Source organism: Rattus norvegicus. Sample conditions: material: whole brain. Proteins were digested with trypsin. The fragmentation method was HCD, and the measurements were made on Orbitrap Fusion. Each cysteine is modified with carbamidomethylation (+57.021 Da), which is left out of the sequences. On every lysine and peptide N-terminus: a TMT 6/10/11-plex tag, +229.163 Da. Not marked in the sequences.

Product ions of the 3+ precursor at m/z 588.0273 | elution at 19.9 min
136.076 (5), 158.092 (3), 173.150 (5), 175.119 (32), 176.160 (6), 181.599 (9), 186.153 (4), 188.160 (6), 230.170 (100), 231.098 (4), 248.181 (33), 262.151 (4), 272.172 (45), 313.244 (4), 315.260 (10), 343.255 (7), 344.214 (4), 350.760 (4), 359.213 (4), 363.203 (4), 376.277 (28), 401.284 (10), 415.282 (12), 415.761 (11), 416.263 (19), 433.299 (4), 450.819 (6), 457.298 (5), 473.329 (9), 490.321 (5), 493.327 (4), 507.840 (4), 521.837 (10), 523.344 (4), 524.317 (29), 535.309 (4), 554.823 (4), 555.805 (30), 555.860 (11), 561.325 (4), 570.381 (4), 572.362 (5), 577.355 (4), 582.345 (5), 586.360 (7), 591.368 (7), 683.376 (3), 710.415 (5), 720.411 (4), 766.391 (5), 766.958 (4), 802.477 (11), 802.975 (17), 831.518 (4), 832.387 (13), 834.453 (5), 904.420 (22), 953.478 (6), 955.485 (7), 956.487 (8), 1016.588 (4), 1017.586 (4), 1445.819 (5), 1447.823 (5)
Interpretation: IKEVNETNK
Estimated confidence: 99%
Not ruled out: none in contention
Molecular formula: C69[13C]12H139N16[15N]3O23 | Theoretical neutral mass: 1761.0605 Da | Precursor mass error: -0.2 ppm | Matched intensity: 31% | Protein: Tripartite motif-containing 33 (Trim33, A0ABK0M0K4) | Location: 366-374 | Taxon: Rattus norvegicus | Stretches of unproven order: none
Identified fragments: 230.170 is cleaved tag | 315.260 is a1 | 343.255 is b1 | 350.760 is b2^2 | 376.277 is y1 | 415.282 is b3^2 | 490.321 is y2 | 521.837 is b5^2 | 577.355 is b6-H2O^2 | 586.360 is b6^2 | 591.368 is y3 | 710.415 is y8^2 | 720.411 is y4 | 834.453 is y5